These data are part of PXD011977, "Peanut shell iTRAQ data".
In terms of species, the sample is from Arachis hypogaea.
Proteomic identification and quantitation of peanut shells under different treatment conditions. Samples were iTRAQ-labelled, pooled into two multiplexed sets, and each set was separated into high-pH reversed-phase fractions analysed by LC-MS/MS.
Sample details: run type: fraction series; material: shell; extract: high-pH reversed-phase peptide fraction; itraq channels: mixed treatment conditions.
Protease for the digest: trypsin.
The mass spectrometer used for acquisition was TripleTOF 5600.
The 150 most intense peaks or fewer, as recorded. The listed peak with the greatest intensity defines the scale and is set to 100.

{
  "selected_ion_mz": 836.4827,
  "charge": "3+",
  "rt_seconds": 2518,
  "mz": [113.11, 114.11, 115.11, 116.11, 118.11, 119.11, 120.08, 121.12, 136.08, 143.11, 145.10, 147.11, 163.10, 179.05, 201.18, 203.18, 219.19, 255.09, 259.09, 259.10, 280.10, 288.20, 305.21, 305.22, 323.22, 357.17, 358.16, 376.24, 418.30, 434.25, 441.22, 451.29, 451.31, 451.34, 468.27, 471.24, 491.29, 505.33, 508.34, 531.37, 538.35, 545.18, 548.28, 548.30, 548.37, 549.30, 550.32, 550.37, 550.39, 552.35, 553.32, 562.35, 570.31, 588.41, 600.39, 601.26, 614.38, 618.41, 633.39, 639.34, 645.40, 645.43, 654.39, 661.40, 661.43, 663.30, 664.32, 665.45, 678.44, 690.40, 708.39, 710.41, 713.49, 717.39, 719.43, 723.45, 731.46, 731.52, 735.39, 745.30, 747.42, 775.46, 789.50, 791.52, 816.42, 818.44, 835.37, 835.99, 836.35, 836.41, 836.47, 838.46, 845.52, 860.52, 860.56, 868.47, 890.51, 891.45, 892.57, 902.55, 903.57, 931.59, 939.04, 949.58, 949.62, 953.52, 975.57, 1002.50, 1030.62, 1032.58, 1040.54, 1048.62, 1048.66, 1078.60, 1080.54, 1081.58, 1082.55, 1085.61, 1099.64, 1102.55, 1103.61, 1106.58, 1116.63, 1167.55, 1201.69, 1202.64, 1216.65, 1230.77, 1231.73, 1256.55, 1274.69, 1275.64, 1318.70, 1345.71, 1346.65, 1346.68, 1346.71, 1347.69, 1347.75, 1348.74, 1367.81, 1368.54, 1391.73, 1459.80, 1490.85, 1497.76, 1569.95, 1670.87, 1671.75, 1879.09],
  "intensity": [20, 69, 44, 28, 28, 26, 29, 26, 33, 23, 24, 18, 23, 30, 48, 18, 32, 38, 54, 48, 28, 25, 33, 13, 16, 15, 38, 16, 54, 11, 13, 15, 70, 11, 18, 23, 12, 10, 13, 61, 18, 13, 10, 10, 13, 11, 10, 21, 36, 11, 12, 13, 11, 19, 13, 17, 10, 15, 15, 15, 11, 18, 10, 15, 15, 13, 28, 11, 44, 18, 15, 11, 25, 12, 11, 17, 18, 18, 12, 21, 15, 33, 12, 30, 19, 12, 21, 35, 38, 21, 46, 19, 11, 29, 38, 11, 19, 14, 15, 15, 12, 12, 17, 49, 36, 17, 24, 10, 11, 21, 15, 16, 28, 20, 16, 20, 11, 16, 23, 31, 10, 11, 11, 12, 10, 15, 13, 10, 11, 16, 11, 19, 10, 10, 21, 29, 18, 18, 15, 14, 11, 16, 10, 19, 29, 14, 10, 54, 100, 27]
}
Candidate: [iTRAQ8plex]-LISIEN[Deamidated]GADGALVGTLQVK[iTRAQ8plex] (prob. 98%)
Mods: an iTRAQ 8-plex tag on the N-terminus, deamidation on N6 and an iTRAQ 8-plex tag on K19 | Elemental formula: C97[13C]14H191N27[15N]2O35 | Calculated monoisotopic mass: 2506.4468 Da | Mass error: -8.2 ppm | Bonds covered: 16 of 18 | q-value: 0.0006 | Measured neutral mass: 2506.426 Da | Residues whose order the peaks leave open: I4-E5, G10-A11
Peak assignments:
y1+: 451.31
y2+: 550.39
y3+: 678.44
y4+: 791.52
y5+: 892.57
y6+: 949.62
y7+: 1048.66
y10++: 645.40
b1+: 418.30
b2+: 531.37
b3+: 618.41
b5+: 860.56
b6+: 975.57
b7+: 1032.58
b8+: 1103.61
b11+: 1346.71
b12+: 1459.80
y3-NH3+: 661.43
y6-H2O+: 931.59
b3-H2O+: 600.39
b4-H2O+: 713.49
b8-H2O+: 1085.61
IEN[Deamidated] internal: 358.16
reporter: 113.11
reporter: 114.11
reporter: 115.11
reporter: 116.11
reporter: 118.11
reporter: 119.11
reporter: 121.12